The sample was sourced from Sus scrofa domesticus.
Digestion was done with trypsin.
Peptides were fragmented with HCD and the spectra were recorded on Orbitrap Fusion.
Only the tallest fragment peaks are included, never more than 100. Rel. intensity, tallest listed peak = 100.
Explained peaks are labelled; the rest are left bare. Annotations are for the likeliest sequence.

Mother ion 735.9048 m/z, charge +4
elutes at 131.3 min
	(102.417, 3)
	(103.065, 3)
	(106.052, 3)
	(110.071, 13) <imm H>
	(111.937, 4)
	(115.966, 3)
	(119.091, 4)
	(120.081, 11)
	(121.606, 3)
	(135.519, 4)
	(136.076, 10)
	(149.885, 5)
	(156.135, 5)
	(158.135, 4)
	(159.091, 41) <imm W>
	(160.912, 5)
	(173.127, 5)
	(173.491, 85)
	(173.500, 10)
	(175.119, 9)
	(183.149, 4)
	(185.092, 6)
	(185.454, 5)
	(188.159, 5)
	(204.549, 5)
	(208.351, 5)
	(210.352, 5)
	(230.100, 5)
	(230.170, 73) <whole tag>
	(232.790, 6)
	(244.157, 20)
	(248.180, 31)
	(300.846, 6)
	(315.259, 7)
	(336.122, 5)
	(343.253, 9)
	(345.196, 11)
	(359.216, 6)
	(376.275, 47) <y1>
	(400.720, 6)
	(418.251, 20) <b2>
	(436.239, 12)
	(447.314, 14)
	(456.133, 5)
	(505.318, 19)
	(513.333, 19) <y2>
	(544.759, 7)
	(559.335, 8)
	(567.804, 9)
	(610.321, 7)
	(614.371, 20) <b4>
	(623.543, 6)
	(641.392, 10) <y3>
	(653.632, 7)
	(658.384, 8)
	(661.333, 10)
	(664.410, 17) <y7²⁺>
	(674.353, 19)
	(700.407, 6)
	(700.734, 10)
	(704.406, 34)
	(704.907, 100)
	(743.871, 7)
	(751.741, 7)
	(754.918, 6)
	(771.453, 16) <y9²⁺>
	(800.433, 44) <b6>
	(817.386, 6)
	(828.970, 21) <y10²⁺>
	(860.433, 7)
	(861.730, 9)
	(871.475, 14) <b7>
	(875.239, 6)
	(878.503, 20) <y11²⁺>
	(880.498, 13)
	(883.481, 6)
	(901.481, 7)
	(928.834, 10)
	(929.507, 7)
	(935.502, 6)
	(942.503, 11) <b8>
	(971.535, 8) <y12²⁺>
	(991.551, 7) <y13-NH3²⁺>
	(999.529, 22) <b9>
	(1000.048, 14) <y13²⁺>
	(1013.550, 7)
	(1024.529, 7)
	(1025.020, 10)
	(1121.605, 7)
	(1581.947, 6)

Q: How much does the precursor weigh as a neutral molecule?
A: Using (m/z − 1.00728) × 4, the mass is 2939.590 Da.

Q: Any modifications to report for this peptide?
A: Yep: a TMT 6/10/11-plex tag on the N-terminus, a TMT 6/10/11-plex tag on K15 and a TMT 6/10/11-plex tag on K21.

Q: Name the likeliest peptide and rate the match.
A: [+229.1629]-TSPVADAAGWVDVDK[+229.1629]DTLQHK[+229.1629]
Reliability: 99%
Alternative assignments: none in contention